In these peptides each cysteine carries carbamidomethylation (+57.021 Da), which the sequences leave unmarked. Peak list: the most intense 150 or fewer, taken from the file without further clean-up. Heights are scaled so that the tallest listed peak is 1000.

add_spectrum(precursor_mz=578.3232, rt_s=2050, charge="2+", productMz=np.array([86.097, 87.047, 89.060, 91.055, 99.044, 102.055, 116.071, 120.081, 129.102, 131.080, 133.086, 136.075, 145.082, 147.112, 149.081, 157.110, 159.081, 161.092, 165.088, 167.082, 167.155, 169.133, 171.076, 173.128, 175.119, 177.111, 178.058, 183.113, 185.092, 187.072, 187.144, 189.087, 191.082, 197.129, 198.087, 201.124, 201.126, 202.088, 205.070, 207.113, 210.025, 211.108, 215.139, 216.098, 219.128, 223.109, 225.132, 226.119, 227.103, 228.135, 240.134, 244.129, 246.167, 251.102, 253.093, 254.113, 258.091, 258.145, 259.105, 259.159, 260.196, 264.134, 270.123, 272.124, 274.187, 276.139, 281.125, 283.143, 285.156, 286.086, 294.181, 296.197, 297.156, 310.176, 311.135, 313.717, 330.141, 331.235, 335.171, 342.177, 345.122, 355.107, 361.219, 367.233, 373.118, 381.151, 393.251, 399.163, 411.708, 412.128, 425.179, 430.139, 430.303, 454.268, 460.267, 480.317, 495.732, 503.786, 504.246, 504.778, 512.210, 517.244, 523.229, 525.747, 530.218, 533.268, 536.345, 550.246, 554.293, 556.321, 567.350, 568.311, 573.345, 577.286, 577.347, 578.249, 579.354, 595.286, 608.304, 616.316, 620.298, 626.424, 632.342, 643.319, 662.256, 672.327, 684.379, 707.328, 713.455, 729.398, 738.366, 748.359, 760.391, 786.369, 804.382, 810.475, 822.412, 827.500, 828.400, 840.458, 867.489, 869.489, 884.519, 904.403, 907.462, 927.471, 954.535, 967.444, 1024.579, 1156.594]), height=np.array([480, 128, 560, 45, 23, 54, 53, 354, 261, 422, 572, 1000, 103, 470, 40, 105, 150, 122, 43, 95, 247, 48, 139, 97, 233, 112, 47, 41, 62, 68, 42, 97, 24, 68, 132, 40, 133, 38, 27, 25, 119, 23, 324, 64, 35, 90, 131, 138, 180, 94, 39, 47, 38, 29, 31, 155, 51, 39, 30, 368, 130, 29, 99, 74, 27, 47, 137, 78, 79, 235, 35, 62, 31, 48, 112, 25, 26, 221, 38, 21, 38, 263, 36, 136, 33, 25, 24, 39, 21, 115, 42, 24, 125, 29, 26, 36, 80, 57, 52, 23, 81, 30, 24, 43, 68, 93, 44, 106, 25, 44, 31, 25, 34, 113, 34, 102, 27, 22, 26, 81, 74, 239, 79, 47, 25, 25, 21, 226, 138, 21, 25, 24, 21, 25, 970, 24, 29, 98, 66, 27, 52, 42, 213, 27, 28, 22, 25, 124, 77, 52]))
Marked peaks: 147.112 [y1 +K], 260.196 [y2 +I], 331.235 [y3 +A], 430.303 [y4 +V], 626.424 [y6 +PV], 313.717 [y6^2], 713.455 [y7 +S], 827.500 [y8 +N], 884.519 [y9 +G], 171.076 [b2 +(+42.01)-AG], 272.124 [b3 +T], 530.218 [b6 +GNS], 129.102 [y1-18], 810.475 [y8-17], 867.489 [y9-17], 1024.579 [y11-18], 254.113 [b3-18], 311.135 [b4-18], 425.179 [b5-18], 512.210 [b6-18], 244.129 [a3], 198.087 [int. GTG-18], 216.098 [int. GTG], 259.105 [int. GNS], 296.197 [int. PVV], 330.141 [int. GTGN], 367.233 [int. PVVA], 480.317 [int. PVVAI], 86.097 [immonium L/I]
What it could be:
  (+42.01)-AGTGNSPVVAIK [near certain]
Formula: C50H86N14O17
Monoisotopic mass: 1154.6295 Da
Precursor error: +2.0 ppm
Matched intensity: 24%
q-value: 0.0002
Protein: Uncharacterized protein (LOC112291680, A0A2K1JII2)
Location: 2-13
Residues whose order the peaks leave open: A1-G2, P7-V8
Another precursor seems to contribute: TSYPSCWVR, charge 2, m/z 578.27; its peaks: 175.119 [y1], 189.087 [b2], 274.187 [y2], 460.267 [y3], 620.298 [y4], 707.328 [y5], 804.382 [y6], 967.444 [y7]

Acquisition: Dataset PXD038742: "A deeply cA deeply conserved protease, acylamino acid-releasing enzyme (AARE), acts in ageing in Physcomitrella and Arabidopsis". The sample: organism: Physcomitrella patens. The peptides result from digestion with trypsin. The mass spectrometer was Q Exactive.